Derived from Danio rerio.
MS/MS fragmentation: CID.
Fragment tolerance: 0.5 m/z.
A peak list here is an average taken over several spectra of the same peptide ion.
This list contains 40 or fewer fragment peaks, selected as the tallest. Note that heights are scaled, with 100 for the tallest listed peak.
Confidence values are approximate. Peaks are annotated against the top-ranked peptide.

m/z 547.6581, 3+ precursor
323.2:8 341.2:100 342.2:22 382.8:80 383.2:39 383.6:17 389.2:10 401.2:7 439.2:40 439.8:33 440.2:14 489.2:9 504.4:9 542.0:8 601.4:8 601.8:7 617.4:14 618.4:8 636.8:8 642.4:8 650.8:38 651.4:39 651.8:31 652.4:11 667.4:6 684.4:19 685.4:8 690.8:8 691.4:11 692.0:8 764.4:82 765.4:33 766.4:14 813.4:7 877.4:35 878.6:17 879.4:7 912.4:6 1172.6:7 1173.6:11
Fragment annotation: 341.2: y_3, 764.4: y_7, 439.2: y_8^2+ or b_7^2+, 383.2: y_7^2+, 650.8: b_11^2+, 877.4: b_7 or y_8, 765.4: y_7 13C, 440.2: y_4, 389.2: b_3, 323.2: y_3-H2O, 601.4: b_10^2+, 667.4: y_6
Best match: FLKPFMLPNLVPPK
P(correct): 99%
PTMs: none; Molecular formula: C82H129N17O16S; Calculated mass: 1639.9524 Da; Explained intensity: 49%; Cleavages seen: 5 of 13